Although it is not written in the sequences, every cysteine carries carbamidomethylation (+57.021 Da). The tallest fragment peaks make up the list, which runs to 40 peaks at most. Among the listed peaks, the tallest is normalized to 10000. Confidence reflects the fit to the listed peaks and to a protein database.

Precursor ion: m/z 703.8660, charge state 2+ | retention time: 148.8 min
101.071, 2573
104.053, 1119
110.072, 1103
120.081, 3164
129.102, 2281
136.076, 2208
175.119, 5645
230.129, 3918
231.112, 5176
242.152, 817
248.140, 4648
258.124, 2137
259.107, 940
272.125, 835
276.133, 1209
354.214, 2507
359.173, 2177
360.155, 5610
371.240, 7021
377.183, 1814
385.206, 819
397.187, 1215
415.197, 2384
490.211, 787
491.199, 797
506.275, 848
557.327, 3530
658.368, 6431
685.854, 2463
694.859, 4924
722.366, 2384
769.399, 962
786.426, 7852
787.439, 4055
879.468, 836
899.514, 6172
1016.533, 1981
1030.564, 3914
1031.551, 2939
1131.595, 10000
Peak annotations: 1131.595 y9, 786.426 y6, 371.240 y3, 658.368 y5, 899.514 y7, 175.119 y1, 360.155 b3-NH3, 694.859 precursor-H2O 2+, 248.140 a2, 1030.564 y8, 557.327 y4, 120.081 imm(F), 101.071 a1, 354.214 y3-NH3, 359.173 b3-H2O, 258.124 b2-H2O, 377.183 b3, 276.133 b2, 104.053 imm(M), 769.399 y6-NH3, 259.107 b2-NH3, 385.206 y6-NH3 2+, 242.152 int(LQ), 491.199 b4-NH3, 490.211 b4-H2O
Putative peptide: QFTMLQTWPVR 99%
Mods: none | Explained intensity: 72% | Bonds covered: 8 of 10

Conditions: Protein cleavage by trypsin. Measurements were performed with Q Exactive as the instrument.